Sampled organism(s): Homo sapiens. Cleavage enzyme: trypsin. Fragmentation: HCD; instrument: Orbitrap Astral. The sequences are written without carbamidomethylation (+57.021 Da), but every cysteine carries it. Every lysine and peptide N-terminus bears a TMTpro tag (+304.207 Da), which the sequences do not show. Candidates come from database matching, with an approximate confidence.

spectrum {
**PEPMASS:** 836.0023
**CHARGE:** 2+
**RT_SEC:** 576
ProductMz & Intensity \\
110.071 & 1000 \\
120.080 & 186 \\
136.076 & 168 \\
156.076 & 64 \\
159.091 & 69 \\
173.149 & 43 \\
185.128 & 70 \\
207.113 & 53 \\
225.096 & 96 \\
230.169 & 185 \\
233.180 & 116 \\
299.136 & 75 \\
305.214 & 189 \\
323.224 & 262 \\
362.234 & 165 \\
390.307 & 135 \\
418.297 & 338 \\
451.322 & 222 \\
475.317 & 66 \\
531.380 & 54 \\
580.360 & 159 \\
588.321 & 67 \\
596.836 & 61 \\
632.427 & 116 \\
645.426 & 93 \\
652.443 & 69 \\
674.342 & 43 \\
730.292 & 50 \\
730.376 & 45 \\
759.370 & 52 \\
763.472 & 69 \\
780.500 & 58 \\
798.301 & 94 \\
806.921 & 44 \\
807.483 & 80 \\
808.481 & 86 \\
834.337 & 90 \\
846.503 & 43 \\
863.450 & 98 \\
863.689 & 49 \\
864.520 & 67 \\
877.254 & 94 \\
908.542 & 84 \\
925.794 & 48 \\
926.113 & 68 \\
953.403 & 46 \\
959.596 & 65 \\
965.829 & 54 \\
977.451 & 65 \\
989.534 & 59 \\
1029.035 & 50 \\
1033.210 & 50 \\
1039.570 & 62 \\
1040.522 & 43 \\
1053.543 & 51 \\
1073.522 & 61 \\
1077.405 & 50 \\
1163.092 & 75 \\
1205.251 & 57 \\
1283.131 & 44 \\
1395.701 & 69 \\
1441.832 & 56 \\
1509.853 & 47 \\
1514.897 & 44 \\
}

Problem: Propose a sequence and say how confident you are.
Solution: LITMTINEK
Assignment confidence: confident, 99%

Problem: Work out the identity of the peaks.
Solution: 305.214 (whole tag), 390.307 (a1), 418.297 (b1), 451.322 (y1), 531.380 (b2), 580.360 (y2), 632.427 (b3), 763.472 (b4), 807.483 (y4), 846.503 (b5-H2O), 864.520 (b5), 908.542 (y5), 959.596 (b6-H2O), 1039.570 (y6)

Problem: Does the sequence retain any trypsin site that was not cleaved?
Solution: None present.